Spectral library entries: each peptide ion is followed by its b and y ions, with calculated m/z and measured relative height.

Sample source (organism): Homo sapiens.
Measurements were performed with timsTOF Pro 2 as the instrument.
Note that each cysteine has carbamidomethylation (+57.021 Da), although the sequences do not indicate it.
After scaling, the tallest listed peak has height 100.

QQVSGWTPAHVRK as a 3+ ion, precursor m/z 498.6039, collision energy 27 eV
m/z 402.282 intensité 84 y3
m/z 404.743 intensité 8 y7²⁺
m/z 569.809 intensité 87 y10²⁺
m/z 610.378 intensité 18 y5
m/z 619.344 intensité 84 y11²⁺
m/z 686.326 intensité 56 b6
m/z 707.431 intensité 100 y6

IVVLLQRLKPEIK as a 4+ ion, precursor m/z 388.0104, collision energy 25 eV
m/z 260.197 intensité 100 y2
m/z 486.292 intensité 70 y4
m/z 562.861 intensité 81 y9²⁺
m/z 619.403 intensité 81 y10²⁺
m/z 1124.715 intensité 68 y9

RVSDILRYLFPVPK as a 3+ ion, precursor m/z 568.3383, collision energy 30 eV
m/z 244.166 intensité 30 y2
m/z 420.756 intensité 25 b7²⁺
m/z 458.236 intensité 37 b4
m/z 502.288 intensité 24 b8²⁺
m/z 558.830 intensité 38 b9²⁺
m/z 571.320 intensité 20 b5
m/z 587.355 intensité 22 y5
m/z 623.390 intensité 39 y10²⁺
m/z 632.364 intensité 33 b10²⁺
m/z 680.890 intensité 25 b11²⁺
m/z 680.903 intensité 22 y11²⁺
m/z 730.425 intensité 100 b12²⁺
m/z 863.503 intensité 23 y7

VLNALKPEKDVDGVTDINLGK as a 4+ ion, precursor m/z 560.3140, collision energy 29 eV
m/z 317.218 intensité 67 y3
m/z 380.714 intensité 29 y7²⁺
m/z 430.248 intensité 69 y8²⁺
m/z 431.261 intensité 57 y4
m/z 511.324 intensité 50 b5
m/z 516.272 intensité 75 y10²⁺
m/z 544.345 intensité 48 y5
m/z 554.822 intensité 91 b10²⁺
m/z 659.372 intensité 100 y6
m/z 661.869 intensité 41 b12²⁺
m/z 690.380 intensité 16 b13²⁺
m/z 739.914 intensité 52 b14²⁺
m/z 760.420 intensité 99 y7
m/z 800.415 intensité 55 y15²⁺
m/z 859.488 intensité 62 y8
m/z 916.510 intensité 77 y9
m/z 961.515 intensité 52 b18²⁺
m/z 1013.544 intensité 42 y19²⁺
m/z 1031.537 intensité 62 y10
m/z 1108.636 intensité 46 b10
m/z 1207.704 intensité 14 b11
m/z 1379.753 intensité 64 b13

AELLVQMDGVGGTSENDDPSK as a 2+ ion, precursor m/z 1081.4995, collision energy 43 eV
m/z 314.171 intensité 27 b3
m/z 427.255 intensité 100 b4
m/z 526.324 intensité 96 b5
m/z 654.382 intensité 7 b6
m/z 675.294 intensité 45 y6
m/z 891.369 intensité 43 y8
m/z 900.450 intensité 58 b8
m/z 957.471 intensité 60 b9
m/z 1056.539 intensité 63 b10
m/z 1106.460 intensité 21 y11
m/z 1170.582 intensité 21 b12
m/z 1262.550 intensité 34 y13
m/z 1377.576 intensité 48 y14
m/z 1508.617 intensité 69 y15

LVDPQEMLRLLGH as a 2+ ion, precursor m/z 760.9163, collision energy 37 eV
m/z 326.182 intensité 76 y3
m/z 425.239 intensité 88 b4
m/z 595.367 intensité 91 y5
m/z 682.341 intensité 64 b6
m/z 839.492 intensité 43 y7
m/z 968.535 intensité 68 y8
m/z 1082.566 intensité 100 b9
m/z 1096.593 intensité 73 y9
m/z 1195.650 intensité 33 b10
m/z 1308.673 intensité 23 y11
m/z 1308.734 intensité 26 b11
m/z 1365.756 intensité 32 b12

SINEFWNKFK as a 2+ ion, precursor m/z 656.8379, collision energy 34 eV
m/z 294.181 intensité 100 y2
m/z 422.276 intensité 37 y3
m/z 444.209 intensité 20 b4
m/z 536.319 intensité 41 y4
m/z 591.277 intensité 25 b5
m/z 722.398 intensité 46 y5
m/z 777.357 intensité 29 b6
m/z 869.467 intensité 44 y6
m/z 891.400 intensité 29 b7
m/z 998.509 intensité 21 y7
m/z 1019.495 intensité 27 b8
m/z 1112.552 intensité 75 y8
m/z 1166.563 intensité 46 b9

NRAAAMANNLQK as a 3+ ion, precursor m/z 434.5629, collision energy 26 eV
m/z 271.151 intensité 46 b2
m/z 388.255 intensité 51 y3
m/z 413.226 intensité 42 b4
m/z 484.263 intensité 100 b5
m/z 502.298 intensité 48 y4
m/z 615.303 intensité 47 b6
m/z 616.341 intensité 23 y5
m/z 687.378 intensité 40 y6
m/z 800.383 intensité 26 b8
m/z 818.419 intensité 42 y7

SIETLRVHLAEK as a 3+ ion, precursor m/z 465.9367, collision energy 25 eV
m/z 276.155 intensité 19 y2
m/z 347.193 intensité 25 y3
m/z 350.703 intensité 38 b6²⁺
m/z 460.277 intensité 28 y4
m/z 483.298 intensité 24 y8²⁺
m/z 525.309 intensité 29 b9²⁺
m/z 533.822 intensité 35 y9²⁺
m/z 598.343 intensité 100 y10²⁺
m/z 625.349 intensité 25 b11²⁺
m/z 654.885 intensité 35 y11²⁺
m/z 696.404 intensité 12 y6
m/z 700.399 intensité 12 b6
m/z 799.467 intensité 11 b7
m/z 852.505 intensité 13 y7
m/z 965.589 intensité 5 y8
m/z 1066.637 intensité 9 y9